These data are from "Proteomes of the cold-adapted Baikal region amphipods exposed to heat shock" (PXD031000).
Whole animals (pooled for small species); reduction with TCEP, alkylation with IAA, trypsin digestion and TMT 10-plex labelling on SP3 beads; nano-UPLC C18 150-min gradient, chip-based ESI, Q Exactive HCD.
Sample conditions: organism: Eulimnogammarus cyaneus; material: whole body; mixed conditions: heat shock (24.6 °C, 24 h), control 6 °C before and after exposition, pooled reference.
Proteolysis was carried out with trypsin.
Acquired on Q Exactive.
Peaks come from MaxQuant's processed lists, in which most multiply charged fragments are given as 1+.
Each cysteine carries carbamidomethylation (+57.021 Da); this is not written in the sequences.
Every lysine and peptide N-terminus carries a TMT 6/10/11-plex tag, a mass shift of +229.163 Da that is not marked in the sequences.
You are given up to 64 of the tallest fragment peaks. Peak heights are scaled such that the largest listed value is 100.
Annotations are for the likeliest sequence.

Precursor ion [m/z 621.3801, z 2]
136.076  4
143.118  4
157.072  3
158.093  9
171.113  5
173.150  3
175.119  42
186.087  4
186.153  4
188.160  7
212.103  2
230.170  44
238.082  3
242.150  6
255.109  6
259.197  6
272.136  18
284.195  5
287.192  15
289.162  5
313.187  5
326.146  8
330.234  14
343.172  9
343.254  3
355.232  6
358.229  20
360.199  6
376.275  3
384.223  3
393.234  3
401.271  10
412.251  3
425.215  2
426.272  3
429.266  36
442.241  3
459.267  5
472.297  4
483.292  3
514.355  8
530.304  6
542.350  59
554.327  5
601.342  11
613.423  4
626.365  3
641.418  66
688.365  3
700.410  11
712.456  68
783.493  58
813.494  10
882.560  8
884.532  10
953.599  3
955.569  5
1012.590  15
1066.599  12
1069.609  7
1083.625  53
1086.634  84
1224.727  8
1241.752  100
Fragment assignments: VA-CO internal 143.12, y1-NH3 158.09, VA internal 171.11, y1 175.12, AN internal 186.09, whole tag 230.17, VAA internal 242.15, a1 259.20, y2-NH3 272.14, ALV internal 284.20, b1 287.19, y2 289.16, AAVA internal 313.19, a2 330.23, y3-NH3 343.17, AALV internal 355.23, b2 358.23, y3 360.20, a3 401.27, b3 429.27, y4-NH3 442.24, y4 459.27, a4 514.36, y5 530.30, b4 542.35, y6 601.34, a5 613.42, b5 641.42, y7 700.41, b6 712.46, b7 783.49, y8 813.49, b8 882.56, y9 884.53, b9 953.60, y10 955.57, precursor 1241.75
Suggested sequence: GAALVAAVANR
Probability correct: 99%
Could also be: none found
Theoretical neutral mass: 1240.7455 Da; Precursor mass error: +0.2 ppm; Backbone bonds with an ion: 10 of 10; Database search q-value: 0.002; Precursor neutral mass: 1240.746 Da